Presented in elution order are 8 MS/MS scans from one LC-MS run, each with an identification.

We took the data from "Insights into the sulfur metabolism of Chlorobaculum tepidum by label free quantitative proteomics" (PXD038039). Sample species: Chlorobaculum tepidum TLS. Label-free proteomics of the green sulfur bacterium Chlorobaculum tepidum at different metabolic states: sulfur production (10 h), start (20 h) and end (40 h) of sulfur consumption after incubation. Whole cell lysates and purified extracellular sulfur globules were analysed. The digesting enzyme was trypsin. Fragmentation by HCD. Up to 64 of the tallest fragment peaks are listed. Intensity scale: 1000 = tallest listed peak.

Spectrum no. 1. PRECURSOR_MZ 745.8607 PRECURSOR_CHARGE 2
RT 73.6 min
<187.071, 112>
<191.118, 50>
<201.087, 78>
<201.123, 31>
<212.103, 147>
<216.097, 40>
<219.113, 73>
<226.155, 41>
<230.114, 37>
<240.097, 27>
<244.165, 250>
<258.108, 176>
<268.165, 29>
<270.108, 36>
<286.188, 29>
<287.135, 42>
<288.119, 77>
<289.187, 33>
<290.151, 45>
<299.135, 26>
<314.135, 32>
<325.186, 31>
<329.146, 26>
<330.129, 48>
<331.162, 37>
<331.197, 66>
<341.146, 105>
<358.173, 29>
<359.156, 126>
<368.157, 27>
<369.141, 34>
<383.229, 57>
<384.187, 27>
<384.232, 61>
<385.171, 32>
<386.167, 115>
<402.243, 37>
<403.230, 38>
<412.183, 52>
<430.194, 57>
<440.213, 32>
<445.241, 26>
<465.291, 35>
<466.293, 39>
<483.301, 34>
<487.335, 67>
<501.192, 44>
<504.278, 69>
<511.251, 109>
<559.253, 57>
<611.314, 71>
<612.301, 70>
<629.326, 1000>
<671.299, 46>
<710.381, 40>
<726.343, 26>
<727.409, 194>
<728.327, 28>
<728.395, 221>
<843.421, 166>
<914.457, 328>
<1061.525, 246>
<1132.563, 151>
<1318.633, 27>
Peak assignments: 244.17 [y2 +PK], 331.20 [y3 +S], 445.24 [y4 +N], 629.33 [y6 +PS], 843.42 [y8 +VD], 914.46 [y9 +A], 1061.53 [y10 +F], 1132.56 [y11 +A], 1318.63 [y13 +GE], 230.11 [b3 +ATG], 359.16 [b4 +E], 430.19 [b5 +A], 226.16 [y2-H2O], 611.31 [y6-H2O], 612.30 [y6-NH3], 726.34 [y7-H2O], 212.10 [b3-H2O], 341.15 [b4-H2O], 412.18 [b5-H2O], 559.25 [b6-H2O], 331.16 [a4], 187.07 [internal GE], 191.12 [internal AF-CO], 201.09 [internal EA], 219.11 [internal AF], 240.10 [internal GEA-H2O], 258.11 [internal GEA], 270.11 [internal TGE-H2O], 288.12 [internal TGE], 290.15 [internal AFA], 299.14 [internal PSN], 386.17 [internal PSNS]
Proposed peptide: ATGEAFAVDPSNSPK
Match confidence: 0.98
Modifications: none | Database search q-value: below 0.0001 | Precursor neutral mass: 1489.707 Da

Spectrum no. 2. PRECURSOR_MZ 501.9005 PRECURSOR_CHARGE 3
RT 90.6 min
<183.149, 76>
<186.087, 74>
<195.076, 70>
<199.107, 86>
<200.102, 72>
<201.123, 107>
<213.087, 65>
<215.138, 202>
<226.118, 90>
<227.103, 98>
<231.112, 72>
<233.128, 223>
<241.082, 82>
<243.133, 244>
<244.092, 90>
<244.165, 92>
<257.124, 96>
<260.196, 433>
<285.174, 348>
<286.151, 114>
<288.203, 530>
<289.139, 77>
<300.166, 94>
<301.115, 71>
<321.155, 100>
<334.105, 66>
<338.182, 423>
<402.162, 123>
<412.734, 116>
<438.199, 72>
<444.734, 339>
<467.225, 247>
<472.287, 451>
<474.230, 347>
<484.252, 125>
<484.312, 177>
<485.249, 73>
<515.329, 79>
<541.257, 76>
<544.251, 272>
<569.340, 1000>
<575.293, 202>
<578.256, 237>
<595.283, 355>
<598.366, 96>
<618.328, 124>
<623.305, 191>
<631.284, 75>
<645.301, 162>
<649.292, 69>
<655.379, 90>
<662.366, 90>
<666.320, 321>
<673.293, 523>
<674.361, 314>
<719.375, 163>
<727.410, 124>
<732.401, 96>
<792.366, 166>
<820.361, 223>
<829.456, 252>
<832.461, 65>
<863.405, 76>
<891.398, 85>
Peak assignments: 338.18 [y2 +YR], 467.23 [y3 +E], 595.28 [y4 +Q], 666.32 [y5 +A], 623.31 [y9++], 321.16 [y2-NH3], 578.26 [y4-NH3], 289.14 [y4-H2O++], 649.29 [y5-NH3], 541.26 [y8-NH3++], 241.08 [b2-H2O], 544.25 [b4-H2O], 673.29 [b5-H2O], 820.36 [b6-H2O], 891.40 [b7-H2O]
Proposed peptide: EEFREFAQEYR
Match confidence: 0.99
Modifications: none | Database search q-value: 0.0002 | Precursor neutral mass: 1502.680 Da
Likely co-fragmented peptide: NFKGQVPYPPVTR/3 at m/z 501.61, with 472.29 [y4], 569.34 [y5], 575.29 [b5], 674.36 [b6], 732.40 [y6], 829.46 [y7]

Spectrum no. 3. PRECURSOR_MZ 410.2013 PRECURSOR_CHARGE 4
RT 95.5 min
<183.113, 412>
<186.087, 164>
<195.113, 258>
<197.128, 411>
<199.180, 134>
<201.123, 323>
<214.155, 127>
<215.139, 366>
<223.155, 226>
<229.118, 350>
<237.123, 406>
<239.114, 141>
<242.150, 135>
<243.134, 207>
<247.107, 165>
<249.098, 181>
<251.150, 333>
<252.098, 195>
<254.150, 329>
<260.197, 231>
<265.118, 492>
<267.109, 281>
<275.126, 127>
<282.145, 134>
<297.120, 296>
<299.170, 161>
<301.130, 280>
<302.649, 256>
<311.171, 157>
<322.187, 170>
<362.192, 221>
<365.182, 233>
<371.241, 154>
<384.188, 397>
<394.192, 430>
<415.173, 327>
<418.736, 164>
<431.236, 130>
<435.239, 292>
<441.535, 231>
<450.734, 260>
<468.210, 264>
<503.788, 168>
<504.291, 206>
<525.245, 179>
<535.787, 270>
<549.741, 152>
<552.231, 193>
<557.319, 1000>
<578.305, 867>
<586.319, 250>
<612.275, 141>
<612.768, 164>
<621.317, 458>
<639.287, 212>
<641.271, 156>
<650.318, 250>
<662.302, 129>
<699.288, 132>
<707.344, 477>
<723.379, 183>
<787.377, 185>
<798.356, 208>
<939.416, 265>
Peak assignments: 384.19 [y3 +HEV], 798.36 [y6 +NYH], 468.21 [y7++ +H], 549.74 [y8++ +Y], 186.09 [b2 +NA], 299.17 [b3 +L], 229.12 [y2-H2O], 282.15 [b3-NH3]
Proposed peptide: NALQLYHNYHHEV
Match confidence: 0.90
Modifications: none | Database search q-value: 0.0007 | Precursor neutral mass: 1636.776 Da

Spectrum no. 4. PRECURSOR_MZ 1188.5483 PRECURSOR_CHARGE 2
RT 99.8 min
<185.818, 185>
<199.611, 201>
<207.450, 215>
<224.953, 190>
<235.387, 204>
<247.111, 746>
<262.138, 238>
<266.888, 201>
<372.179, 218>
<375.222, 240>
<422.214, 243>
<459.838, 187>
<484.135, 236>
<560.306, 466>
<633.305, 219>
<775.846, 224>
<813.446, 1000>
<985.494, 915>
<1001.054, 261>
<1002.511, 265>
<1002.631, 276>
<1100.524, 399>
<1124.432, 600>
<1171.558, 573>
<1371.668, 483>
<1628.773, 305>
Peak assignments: 262.14 [y2 +DK], 375.22 [y3 +L], 560.31 [y5 +NA], 813.45 [y8 +GPV], 985.49 [y10 +GD], 1100.52 [y11 +D], 1171.56 [y12 +A], 1371.67 [y14 +TV], 1628.77 [y16 +EQ], 247.11 [b2 +VM(+15.99)]
Proposed peptide: VM(+15.99)VGDETEQTVADGDGPVNALDK
Match confidence: 0.90
Modifications: oxidation on M2 | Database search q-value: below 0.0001 | Precursor neutral mass: 2375.082 Da

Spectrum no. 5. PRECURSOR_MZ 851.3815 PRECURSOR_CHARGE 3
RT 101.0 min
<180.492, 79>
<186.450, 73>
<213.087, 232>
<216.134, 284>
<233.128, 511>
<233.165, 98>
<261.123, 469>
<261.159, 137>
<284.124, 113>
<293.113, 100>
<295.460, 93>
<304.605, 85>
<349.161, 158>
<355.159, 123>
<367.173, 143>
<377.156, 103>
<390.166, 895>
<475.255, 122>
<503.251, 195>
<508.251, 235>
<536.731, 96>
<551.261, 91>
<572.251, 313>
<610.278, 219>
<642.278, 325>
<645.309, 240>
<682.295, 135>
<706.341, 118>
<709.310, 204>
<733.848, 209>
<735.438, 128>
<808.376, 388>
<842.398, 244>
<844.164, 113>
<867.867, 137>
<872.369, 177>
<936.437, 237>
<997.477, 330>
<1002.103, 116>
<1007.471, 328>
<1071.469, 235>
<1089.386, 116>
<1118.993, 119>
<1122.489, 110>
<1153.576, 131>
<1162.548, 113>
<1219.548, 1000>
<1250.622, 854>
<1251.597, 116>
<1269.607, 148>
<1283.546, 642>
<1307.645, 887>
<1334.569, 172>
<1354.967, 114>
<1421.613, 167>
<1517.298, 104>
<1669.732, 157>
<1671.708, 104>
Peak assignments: 572.25 [y4], 709.31 [y5 +H], 355.16 [y5++], 872.37 [y6 +Y], 1071.47 [y8 +AQ], 1283.55 [y10 +PD], 642.28 [y10++], 706.34 [b6], 1269.61 [b11], 508.25 [y4-CH4SO], 645.31 [y5-CH4SO], 808.38 [y6-CH4SO], 936.44 [y7-CH4SO], 1007.47 [y8-CH4SO], 1219.55 [y10-CH4SO], 610.28 [y10-CH4SO++], 1421.61 [y12-CH4SO], 1669.73 [y14-CH4SO], 1251.60 [b11-H2O]
Proposed peptide: TSKPYEIFTSDPDAQYHSM(+15.99)YR
Match confidence: 0.90
Modifications: oxidation on M19 | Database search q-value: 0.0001 | Precursor neutral mass: 2551.123 Da

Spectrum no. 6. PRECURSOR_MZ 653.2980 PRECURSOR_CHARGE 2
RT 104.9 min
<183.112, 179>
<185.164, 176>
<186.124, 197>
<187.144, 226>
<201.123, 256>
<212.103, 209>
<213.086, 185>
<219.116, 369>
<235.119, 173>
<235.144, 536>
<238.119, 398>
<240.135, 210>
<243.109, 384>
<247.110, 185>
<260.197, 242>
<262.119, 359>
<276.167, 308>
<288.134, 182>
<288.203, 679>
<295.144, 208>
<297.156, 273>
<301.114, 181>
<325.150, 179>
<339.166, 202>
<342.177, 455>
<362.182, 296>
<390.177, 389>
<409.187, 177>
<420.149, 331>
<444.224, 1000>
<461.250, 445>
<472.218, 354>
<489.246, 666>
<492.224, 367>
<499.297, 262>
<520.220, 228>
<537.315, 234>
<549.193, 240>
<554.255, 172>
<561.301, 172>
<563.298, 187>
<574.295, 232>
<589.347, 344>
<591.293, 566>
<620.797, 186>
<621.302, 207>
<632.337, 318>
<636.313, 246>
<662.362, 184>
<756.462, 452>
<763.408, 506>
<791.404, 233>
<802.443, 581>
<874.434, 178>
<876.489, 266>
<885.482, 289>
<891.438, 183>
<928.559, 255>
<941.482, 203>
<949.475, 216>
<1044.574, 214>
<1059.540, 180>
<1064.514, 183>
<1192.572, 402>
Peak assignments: 288.20 [y2 +IR], 499.30 [y4 +PN], 662.36 [y5 +Y], 791.40 [y6 +E], 621.30 [p-CH4SO++]
Proposed peptide: YGFM(+15.99)EYPNIR
Match confidence: 0.90
Modifications: oxidation on M4 | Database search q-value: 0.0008 | Precursor neutral mass: 1304.581 Da

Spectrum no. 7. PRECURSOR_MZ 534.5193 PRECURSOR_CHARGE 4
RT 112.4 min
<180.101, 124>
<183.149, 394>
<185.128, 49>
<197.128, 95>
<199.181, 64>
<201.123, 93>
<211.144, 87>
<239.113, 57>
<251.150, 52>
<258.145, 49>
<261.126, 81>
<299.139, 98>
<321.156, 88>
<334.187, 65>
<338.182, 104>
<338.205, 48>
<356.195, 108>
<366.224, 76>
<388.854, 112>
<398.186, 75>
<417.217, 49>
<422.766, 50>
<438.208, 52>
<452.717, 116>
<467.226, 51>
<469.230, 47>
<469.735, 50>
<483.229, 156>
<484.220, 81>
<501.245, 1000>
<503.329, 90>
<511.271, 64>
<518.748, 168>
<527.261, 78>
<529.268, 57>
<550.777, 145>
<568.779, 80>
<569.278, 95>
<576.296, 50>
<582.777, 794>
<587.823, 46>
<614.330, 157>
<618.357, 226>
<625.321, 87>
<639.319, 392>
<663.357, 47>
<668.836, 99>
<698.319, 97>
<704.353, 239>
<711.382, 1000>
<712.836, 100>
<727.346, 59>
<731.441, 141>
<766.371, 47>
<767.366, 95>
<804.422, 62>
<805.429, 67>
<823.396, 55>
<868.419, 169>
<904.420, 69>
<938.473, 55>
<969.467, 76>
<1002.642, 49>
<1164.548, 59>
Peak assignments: 338.18 [y2 +YR], 501.25 [y3 +Y], 614.33 [y4 +I], 711.38 [y5 +P], 356.20 [y5++], 261.13 [b2 +LM(+15.99)], 398.19 [b3 +H], 511.27 [b4 +I], 727.35 [b6 +TD], 483.23 [b8++ +TH], 518.75 [b9++ +A], 1164.55 [b10 +Q], 582.78 [b10++], 388.85 [b10+++], 639.32 [b11++ +L], 712.84 [b12++ +M(+15.99)], 321.16 [y2-NH3], 484.22 [y3-NH3], 197.13 [b2-CH4SO], 334.19 [b3-CH4SO], 183.15 [internal PI-CO], 211.14 [internal PI], 239.11 [internal TH], 251.15 [internal HI], 438.21 [internal THAQ], 467.23 [internal HITD]
Proposed peptide: LM(+15.99)HITDTHAQLM(+15.99)PIYYR
Match confidence: 0.90
Modifications: oxidation on M2 and oxidation on M12 | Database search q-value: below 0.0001 | Precursor neutral mass: 2134.048 Da

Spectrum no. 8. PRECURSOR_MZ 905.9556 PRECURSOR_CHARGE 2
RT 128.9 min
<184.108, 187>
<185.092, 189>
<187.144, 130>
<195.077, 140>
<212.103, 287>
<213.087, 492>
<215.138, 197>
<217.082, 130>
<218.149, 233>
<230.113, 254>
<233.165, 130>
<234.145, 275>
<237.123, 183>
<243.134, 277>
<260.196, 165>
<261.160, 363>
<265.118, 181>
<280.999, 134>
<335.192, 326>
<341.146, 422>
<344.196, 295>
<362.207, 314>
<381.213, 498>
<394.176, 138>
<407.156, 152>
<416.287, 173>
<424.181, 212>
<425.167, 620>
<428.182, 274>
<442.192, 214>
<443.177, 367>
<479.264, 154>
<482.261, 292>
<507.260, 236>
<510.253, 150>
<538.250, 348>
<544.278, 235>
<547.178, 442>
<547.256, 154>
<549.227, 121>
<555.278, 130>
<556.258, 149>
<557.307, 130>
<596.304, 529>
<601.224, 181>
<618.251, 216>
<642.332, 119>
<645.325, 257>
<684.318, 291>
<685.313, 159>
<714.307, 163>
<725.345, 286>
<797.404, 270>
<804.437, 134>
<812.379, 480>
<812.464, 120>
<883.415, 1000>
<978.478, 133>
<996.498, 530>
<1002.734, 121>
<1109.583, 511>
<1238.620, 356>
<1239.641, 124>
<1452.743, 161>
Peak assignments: 234.15 [y2 +SK], 335.19 [y3 +T], 482.26 [y4 +F], 596.30 [y5 +N], 725.35 [y6 +E], 812.38 [y7 +S], 883.42 [y8 +A], 996.50 [y9 +I], 1109.58 [y10 +L], 1238.62 [y11 +E], 230.11 [b2 +QT], 212.10 [b2-H2O], 213.09 [b2-NH3], 341.15 [b3-H2O], 442.19 [b4-H2O], 443.18 [b4-NH3], 555.28 [b5-H2O], 556.26 [b5-NH3], 684.32 [b6-H2O], 797.40 [b7-H2O], 187.14 [internal TL-CO], 215.14 [internal TL], 217.08 [internal SE], 243.13 [internal LE]
Proposed peptide: QTETLELIASENFTSK
Match confidence: 0.99
Modifications: none | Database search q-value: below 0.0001 | Precursor neutral mass: 1809.897 Da